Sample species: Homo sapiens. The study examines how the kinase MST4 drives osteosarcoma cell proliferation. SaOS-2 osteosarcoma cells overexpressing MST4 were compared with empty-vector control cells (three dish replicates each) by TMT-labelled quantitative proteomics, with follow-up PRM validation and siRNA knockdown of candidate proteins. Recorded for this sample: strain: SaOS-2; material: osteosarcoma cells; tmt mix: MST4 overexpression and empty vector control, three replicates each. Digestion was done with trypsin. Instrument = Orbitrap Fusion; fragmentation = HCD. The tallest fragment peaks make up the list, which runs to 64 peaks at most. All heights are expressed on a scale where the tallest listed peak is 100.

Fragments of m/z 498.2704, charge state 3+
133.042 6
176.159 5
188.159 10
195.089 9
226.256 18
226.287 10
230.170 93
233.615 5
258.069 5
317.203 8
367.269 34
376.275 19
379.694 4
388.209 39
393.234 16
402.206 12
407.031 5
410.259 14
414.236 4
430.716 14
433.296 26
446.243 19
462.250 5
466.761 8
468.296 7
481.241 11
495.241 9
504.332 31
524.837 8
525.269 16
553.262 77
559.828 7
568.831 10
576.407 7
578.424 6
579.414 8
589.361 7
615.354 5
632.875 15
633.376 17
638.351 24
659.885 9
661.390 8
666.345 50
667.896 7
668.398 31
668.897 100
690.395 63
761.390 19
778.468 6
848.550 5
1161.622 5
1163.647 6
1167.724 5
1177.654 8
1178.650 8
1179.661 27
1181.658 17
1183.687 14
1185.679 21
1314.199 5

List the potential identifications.
[TMT6plex]-YC[Carbamidomethyl]LHGEAGK[TMT6plex]
Probability: 99%
Alternative assignments: none close

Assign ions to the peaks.
ion	m/z
y1	376.275
y2	433.296
y3	504.332
y4	633.376
y5	690.395
y6++	414.236
b1	393.234
b2	553.262
b3	666.345
b4++	402.206
b5++	430.716
b6++	495.241
a2	525.269
a3	638.351
imm(C(cam))	133.042
intact tag	230.170

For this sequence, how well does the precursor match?
The calculated m/z is 498.2709, so the error is -1.1 ppm.

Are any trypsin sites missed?
No site was missed.